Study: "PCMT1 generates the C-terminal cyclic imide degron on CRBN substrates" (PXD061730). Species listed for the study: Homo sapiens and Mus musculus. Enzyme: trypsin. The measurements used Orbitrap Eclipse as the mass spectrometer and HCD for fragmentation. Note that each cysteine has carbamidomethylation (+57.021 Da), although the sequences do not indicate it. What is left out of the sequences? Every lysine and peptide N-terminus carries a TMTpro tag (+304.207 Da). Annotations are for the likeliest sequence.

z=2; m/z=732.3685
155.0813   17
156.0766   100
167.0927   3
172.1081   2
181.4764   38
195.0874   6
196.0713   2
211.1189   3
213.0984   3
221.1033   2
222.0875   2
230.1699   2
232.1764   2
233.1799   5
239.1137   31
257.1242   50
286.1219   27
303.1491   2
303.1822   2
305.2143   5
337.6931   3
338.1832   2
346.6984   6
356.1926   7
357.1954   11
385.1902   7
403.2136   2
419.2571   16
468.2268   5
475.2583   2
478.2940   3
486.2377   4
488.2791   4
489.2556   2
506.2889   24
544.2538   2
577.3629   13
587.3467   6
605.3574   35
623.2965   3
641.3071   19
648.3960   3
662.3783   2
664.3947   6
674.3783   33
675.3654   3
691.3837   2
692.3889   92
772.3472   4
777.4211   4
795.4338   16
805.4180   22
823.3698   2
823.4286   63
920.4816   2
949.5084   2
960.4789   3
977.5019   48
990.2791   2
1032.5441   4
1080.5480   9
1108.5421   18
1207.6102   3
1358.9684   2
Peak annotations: 156.0766 y1, 257.1242 y2, 356.1926 y3, 544.2538 y5, 641.3071 y6, 772.3472 y7, 419.2571 b1, 506.2889 b2, 605.3574 b3, 692.3889 b4, 823.4286 b5, 920.4816 b6, 977.5019 b7, 1108.5421 b8, 1207.6102 b9, 239.1137 y2-H2O, 338.1832 y3-H2O, 623.2965 y6-H2O, 488.2791 b2-H2O, 587.3467 b3-H2O, 674.3783 b4-H2O, 675.3654 b4-NH3, 805.4180 b5-H2O, 960.4789 b7-NH3, 478.2940 a2, 577.3629 a3, 664.3947 a4, 795.4338 a5, 949.5084 a7, 1080.5480 a8, 155.0813 int PG, 286.1219 int MPG, 385.1902 int PGMV, 486.2377 int PGMVT, 305.2143 tag ion
Possible identities:
1) NSVSMPGMVTH, firm
Molecular formula: C55[13C]7H103N15[15N]2O19S2
Precursor mass error: -0.6 ppm
Explained intensity: 85%
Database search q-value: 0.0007
Protein match: Triple functional domain protein (Trio, Q0KL02)
Species: Mus musculus
Measured neutral mass: 1462.722 Da
Peptide ends: one end was not made by the enzyme
Residues the ladder does not order: none